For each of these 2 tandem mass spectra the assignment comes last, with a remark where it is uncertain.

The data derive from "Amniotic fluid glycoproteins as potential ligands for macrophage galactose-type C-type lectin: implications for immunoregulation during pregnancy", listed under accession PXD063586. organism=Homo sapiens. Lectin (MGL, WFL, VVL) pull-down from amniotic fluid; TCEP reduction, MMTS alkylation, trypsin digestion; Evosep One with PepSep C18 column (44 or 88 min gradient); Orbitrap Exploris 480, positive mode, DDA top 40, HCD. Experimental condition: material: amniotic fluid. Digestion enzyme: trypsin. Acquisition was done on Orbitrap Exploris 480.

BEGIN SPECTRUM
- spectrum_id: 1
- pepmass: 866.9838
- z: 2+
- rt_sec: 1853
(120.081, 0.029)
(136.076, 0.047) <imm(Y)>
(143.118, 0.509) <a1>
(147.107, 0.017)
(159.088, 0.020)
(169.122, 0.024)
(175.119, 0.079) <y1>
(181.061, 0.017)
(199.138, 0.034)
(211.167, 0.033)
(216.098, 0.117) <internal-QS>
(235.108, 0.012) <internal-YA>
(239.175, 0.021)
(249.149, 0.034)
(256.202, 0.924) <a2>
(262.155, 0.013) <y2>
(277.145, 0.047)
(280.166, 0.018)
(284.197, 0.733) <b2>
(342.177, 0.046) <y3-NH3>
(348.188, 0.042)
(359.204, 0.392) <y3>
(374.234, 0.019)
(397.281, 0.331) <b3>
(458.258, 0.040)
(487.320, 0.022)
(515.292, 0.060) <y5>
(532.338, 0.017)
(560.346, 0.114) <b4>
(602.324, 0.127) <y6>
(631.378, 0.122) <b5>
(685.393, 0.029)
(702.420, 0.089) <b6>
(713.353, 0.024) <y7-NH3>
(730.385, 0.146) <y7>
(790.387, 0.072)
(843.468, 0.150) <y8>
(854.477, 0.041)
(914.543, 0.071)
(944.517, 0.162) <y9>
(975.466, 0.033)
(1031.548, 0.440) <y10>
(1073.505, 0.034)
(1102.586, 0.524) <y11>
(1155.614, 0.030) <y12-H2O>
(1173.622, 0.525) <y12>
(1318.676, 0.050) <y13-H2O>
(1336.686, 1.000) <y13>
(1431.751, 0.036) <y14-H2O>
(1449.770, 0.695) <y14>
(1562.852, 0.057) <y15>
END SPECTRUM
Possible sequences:
* [Carbamidomethyl]-LLIYAASTLQSGVPSR [75%]
* something else [25%]
Observed mass: 1731.953 Da

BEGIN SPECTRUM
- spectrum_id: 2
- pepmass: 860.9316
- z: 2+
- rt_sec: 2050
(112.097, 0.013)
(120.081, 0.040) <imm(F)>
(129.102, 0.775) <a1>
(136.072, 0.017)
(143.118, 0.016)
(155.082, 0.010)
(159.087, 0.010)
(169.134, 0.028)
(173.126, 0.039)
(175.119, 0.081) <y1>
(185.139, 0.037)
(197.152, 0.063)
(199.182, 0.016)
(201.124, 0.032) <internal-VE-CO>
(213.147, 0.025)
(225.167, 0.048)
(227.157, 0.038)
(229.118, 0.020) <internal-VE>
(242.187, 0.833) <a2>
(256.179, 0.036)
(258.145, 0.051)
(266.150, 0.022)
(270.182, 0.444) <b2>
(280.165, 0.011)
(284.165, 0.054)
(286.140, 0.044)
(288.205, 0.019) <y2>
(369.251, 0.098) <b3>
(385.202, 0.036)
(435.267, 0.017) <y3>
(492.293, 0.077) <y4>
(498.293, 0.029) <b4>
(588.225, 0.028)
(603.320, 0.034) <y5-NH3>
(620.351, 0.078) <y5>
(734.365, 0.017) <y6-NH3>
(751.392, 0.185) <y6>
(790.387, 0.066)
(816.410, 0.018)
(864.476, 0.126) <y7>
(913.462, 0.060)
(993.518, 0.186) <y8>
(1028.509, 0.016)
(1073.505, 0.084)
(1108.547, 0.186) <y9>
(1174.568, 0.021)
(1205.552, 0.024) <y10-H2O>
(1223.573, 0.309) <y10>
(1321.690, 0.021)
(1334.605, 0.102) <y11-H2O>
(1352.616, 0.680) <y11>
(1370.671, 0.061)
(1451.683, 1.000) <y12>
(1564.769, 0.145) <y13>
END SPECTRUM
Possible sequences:
* [Carbamidomethyl]-VLVEDDEIMQGFIR [80%]
* something else [20%]
Observed mass: 1719.849 Da